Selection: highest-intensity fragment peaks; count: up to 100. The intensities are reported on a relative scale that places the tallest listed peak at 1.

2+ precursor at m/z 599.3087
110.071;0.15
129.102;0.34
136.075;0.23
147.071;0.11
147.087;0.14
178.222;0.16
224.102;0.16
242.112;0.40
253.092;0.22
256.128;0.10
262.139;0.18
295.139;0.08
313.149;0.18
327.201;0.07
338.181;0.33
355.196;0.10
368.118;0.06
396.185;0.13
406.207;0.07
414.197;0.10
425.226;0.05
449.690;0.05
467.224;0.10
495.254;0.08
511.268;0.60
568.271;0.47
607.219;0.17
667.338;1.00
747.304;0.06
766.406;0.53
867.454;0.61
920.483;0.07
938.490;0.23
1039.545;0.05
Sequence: ASTATVVTEYR (almost certain, 99%)
Chemical formula: C51H84N14O19
Monoisotopic mass: 1196.6037 Da
Bonds covered: 8 of 10
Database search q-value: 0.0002
Source protein: Large ribosomal subunit protein uL10 (rplJ, A0QS62)
Observed mass: 1196.603 Da
Identified fragments:
- 667.338: y5
- 867.454: y7
- 511.268: y9-H2O(2+)
- 766.406: y6
- 568.271: y4
- 242.112: b3-H2O
- 338.181: y2
- 136.075: immonium Y
- 938.490: y8
- 313.149: b4-H2O
- 414.197: b5-H2O
- 467.224: y3
- 920.483: y8-H2O
- 425.226: y7-H2O(2+)
- 1039.545: y9

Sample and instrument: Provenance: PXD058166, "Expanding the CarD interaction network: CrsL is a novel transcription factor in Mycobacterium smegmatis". Sample organism: Mycolicibacterium smegmatis. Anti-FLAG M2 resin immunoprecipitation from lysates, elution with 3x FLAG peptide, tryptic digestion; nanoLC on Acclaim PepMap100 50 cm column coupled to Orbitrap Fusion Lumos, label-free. Recorded for this sample: material: cells; genotype: CarD-FLAG; treatment: anhydrotetracycline induction; dose: 1 ng/mL anhydrotetracycline; time: exponential phase (6 h); medium: Middlebrook 7H9 with 0.2% glycerol and 0.05% Tween 80; extract: anti-FLAG immunoprecipitation eluate. The enzyme used for digestion was trypsin. Precursors were fragmented using HCD; instrument: Orbitrap Fusion Lumos.